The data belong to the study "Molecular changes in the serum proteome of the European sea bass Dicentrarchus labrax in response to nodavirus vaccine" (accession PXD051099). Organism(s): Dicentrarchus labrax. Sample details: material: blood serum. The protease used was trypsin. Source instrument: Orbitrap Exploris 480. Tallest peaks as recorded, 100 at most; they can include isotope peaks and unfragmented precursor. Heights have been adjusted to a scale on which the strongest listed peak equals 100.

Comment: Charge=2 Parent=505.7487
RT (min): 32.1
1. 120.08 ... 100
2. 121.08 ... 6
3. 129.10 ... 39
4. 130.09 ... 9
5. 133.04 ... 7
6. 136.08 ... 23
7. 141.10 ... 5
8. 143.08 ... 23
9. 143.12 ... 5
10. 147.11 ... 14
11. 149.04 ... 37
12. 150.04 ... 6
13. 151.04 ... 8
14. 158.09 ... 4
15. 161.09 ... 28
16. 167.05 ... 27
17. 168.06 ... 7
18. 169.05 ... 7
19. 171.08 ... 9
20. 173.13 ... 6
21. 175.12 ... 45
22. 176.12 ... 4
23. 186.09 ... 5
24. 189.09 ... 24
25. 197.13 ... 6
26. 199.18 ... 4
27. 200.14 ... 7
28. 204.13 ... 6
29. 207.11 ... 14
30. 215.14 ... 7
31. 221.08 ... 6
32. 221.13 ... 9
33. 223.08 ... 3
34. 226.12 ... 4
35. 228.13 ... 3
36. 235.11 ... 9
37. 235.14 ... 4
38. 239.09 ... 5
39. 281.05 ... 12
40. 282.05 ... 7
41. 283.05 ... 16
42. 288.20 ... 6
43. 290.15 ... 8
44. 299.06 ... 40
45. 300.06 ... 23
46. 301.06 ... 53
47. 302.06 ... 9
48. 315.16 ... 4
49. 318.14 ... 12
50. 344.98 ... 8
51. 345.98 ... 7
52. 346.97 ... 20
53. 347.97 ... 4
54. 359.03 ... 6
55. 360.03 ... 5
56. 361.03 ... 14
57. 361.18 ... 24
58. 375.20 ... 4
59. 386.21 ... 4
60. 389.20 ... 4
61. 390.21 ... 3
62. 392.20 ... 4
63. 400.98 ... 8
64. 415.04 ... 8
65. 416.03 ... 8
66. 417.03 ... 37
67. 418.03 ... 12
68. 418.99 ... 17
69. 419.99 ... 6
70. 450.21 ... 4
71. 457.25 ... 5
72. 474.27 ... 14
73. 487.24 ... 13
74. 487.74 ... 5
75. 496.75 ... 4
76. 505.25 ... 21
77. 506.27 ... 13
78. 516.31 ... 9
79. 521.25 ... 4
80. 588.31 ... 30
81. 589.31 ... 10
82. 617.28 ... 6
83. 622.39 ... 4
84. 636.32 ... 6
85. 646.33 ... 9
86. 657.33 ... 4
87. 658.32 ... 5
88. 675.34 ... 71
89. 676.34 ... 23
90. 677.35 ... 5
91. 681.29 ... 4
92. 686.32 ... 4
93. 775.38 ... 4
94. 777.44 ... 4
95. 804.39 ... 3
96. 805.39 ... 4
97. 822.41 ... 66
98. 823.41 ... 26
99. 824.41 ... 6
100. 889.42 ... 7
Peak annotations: [(175.12, "y1"), (290.15, "y2"), (361.18, "y3"), (474.27, "y4"), (588.31, "y5"), (675.34, "y6"), (822.41, "y7"), (189.09, "b2"), (158.09, "y1-NH3"), (657.33, "y6-H2O"), (804.39, "y7-H2O"), (171.08, "b2-H2O"), (318.14, "b3-H2O"), (161.09, "a2"), (496.75, "precursor-H2O^2+"), (315.16, "internal-SNI"), (120.08, "imm. F"), (121.08, "imm. F iso1"), (176.12, "y1 iso1"), (589.31, "y5 iso1"), (676.34, "y6 iso1"), (823.41, "y7 iso1"), (824.41, "y7 iso2")]
Possible identities:
1. STFSNIADR (99%)
Molecular formula: C42H67N13O16 | Explained intensity: 40% | Bonds covered: 7 of 8 | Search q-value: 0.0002 | Order not shown by the fragments: S1-T2